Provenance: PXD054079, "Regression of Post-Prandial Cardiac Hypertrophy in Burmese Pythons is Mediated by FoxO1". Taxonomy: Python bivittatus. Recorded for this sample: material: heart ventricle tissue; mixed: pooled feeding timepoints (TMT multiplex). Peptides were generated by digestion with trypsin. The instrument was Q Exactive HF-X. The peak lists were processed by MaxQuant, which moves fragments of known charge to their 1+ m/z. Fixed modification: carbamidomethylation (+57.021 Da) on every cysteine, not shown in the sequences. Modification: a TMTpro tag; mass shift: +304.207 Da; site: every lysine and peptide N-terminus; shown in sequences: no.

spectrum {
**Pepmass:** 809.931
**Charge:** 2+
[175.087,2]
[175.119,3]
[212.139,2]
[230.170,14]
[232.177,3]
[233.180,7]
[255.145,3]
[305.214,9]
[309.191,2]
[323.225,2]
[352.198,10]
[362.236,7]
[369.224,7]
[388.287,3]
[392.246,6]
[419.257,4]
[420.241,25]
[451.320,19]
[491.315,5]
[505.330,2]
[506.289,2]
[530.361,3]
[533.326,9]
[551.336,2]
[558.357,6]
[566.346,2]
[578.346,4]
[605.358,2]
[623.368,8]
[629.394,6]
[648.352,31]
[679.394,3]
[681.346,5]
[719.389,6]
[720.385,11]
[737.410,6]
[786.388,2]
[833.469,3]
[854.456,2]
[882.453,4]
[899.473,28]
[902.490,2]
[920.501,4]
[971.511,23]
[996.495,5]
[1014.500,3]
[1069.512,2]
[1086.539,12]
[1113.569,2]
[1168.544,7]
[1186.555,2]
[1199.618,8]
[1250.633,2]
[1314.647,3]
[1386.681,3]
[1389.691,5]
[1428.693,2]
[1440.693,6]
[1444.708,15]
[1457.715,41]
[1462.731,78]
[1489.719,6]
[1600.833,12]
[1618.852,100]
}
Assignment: DIN(deam)AYNGDK
Probability correct: 99%
Other candidates: none close
Mods: deamidation on N3
Chemical formula: C58[13C]14H113N13[15N]4O24
Backbone bonds with an ion: 8 of 8
Neutral mass: 1617.847 Da
Peak identities: tag ion = 305.214 | a1 = 392.246 | b1 = 420.241 | y1 = 451.320 | a2 = 505.330 | b2 = 533.326 | y2 = 566.346 | y3-H2O = 605.358 | y3 = 623.368 | b3 = 648.352 | b4 = 719.389 | y4-NH3 = 720.385 | y4 = 737.410 | a5 = 854.456 | b5 = 882.453 | y6 = 971.511 | b6 = 996.495 | y7-NH3 = 1069.512 | y7 = 1086.539 | b8 = 1168.544 | y8 = 1199.618 | prec = 1618.852